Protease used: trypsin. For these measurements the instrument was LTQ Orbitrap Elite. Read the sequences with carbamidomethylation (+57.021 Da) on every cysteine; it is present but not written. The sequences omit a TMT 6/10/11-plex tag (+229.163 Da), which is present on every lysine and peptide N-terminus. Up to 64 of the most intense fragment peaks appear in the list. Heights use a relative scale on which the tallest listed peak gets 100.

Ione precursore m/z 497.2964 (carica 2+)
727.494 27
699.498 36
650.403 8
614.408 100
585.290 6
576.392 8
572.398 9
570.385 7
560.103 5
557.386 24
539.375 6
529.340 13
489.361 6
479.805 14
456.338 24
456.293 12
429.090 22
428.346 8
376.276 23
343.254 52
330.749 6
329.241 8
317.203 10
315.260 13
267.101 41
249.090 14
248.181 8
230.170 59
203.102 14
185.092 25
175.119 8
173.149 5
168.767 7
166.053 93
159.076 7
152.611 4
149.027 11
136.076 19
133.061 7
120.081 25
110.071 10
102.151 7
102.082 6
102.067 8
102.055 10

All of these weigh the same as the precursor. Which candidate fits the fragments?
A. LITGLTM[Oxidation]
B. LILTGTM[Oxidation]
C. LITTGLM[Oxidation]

The answer is A, LITGLTM[Oxidation]. b and y ions with a match: 7 for A, 5 for B and 4 for C.

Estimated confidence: 0.90
Alternative assignments: LLTGLTM[Oxidation] (0.10)
Identified fragments under the best match: 102.055 (y1-CH4SO) | 159.076 (internal-TG) | 166.053 (y1) | 203.102 (y2-CH4SO) | 230.170 (cleaved tag) | 249.090 (y2-H2O) | 267.101 (y2) | 315.260 (a1) | 343.254 (b1) | 428.346 (a2) | 456.338 (b2) | 539.375 (b3-H2O) | 557.386 (b3) | 614.408 (b4) | 699.498 (a5) | 727.494 (b5)